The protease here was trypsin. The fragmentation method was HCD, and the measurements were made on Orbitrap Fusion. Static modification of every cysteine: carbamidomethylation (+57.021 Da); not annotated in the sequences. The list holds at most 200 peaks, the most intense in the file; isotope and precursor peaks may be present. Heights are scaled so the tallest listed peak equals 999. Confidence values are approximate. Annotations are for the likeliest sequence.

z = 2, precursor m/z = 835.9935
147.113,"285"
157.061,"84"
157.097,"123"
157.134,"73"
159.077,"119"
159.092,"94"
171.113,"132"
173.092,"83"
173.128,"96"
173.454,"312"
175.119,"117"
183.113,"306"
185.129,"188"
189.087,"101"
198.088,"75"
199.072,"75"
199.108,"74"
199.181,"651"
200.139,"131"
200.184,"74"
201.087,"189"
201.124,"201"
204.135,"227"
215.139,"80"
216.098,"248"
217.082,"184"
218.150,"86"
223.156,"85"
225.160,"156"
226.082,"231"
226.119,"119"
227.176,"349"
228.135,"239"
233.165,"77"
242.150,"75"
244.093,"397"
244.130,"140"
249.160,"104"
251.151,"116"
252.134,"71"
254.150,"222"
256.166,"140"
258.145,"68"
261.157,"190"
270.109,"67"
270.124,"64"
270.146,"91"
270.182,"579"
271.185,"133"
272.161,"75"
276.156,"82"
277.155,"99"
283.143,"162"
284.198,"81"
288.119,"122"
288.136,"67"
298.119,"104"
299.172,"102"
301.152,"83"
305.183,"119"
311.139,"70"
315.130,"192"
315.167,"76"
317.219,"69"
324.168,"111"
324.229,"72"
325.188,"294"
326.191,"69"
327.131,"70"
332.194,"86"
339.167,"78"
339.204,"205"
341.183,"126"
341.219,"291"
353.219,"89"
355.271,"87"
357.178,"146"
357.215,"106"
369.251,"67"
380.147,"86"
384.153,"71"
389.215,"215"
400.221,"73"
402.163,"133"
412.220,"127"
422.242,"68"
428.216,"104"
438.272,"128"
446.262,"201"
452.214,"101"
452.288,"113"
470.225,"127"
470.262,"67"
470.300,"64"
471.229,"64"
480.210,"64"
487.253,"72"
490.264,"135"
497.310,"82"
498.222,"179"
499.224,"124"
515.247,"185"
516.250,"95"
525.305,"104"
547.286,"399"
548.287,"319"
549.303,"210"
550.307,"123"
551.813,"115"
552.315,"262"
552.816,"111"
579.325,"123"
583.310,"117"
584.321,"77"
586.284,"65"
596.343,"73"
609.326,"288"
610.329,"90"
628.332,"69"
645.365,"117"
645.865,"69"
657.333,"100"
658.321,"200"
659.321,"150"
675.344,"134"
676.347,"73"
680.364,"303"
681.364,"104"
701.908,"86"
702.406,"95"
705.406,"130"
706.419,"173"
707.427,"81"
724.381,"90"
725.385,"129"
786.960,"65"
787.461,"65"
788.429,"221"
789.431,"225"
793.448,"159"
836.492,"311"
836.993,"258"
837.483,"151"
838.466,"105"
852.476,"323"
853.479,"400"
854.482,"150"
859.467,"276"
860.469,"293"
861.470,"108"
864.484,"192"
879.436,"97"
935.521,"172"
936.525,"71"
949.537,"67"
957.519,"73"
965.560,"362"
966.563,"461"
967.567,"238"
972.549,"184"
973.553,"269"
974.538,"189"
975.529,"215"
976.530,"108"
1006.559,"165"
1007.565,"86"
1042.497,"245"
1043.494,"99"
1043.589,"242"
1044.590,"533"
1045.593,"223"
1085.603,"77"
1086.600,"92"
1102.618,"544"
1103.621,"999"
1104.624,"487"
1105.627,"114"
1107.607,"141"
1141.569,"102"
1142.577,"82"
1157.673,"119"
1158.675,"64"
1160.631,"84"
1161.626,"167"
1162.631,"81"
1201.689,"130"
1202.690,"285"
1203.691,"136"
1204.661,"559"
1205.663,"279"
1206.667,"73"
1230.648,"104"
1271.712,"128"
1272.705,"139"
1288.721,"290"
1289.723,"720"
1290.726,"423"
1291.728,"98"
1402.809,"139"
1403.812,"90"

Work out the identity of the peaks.
147.113: y(1)
218.150: y(2)
305.183: y(3)
549.303: y(5)
705.406: y(6)
852.476: y(7)
965.560: y(8)
1102.618: y(9)
551.813: y(9)(2+)
1201.689: y(10)
1288.721: y(11)
157.097: b(2)
270.182: b(3)
470.300: b(5)
706.419: b(7)
200.139: y(2)-H2O
201.124: y(2)-NH3
452.288: b(5)-H2O
284.198: internal GLI
324.168: internal SVH
271.185: b(3) 13C
550.307: y(5) 13C
707.427: b(7) 13C

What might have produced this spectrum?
{"VGLISVHLFRPFSAK": 0.99}
Looks chimeric with: ISAENIALALQGTGANK [z=2] - y(2) 261.157, b(3) 272.161, y(3) 332.194, y(4) 389.215, y(5) 490.264, b(5) 515.247, y(6) 547.286, b(6) 628.332, y(7) 675.344, y(8) 788.429, y(9) 859.467, y(10) 972.549, y(11) 1043.589